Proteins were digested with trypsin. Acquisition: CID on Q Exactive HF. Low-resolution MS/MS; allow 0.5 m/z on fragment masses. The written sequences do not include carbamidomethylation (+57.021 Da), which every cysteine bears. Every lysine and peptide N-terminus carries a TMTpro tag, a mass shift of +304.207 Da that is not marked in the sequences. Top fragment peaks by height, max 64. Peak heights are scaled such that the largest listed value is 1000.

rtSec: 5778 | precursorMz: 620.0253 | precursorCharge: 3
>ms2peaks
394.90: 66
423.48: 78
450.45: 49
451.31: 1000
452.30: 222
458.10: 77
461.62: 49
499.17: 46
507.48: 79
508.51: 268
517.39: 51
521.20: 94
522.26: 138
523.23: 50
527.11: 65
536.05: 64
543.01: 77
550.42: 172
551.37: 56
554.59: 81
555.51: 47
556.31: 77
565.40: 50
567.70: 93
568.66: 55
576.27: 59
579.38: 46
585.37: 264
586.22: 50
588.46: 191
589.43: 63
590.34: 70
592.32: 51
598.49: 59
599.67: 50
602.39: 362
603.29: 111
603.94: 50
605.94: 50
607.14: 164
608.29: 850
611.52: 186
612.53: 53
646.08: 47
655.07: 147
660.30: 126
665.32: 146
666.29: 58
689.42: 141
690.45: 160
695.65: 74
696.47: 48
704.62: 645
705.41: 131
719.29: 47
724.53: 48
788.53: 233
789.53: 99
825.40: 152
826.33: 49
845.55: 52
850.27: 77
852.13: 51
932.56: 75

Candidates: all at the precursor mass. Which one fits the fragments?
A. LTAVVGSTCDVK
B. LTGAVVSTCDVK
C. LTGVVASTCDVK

LTAVVGSTCDVK, option A. Matched b and y ions by option: 12 for A, 10 for B and 10 for C.

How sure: almost certain, 99%
Fragment assignments:
ion	m/z
y1	451.31
y2	550.42
y3	665.32
y4	825.40
y8^2+	585.37
b3	590.34
b4	689.42
b5	788.53
b6	845.55
b7	932.56
b10^2+	655.07
b11^2+	704.62
b8-18^2+	508.51
b9-18^2+	588.46
y1 iso1	452.30
y2 iso1	551.37
y3 iso1	666.29
b5 iso1	789.53
y4 iso1	826.33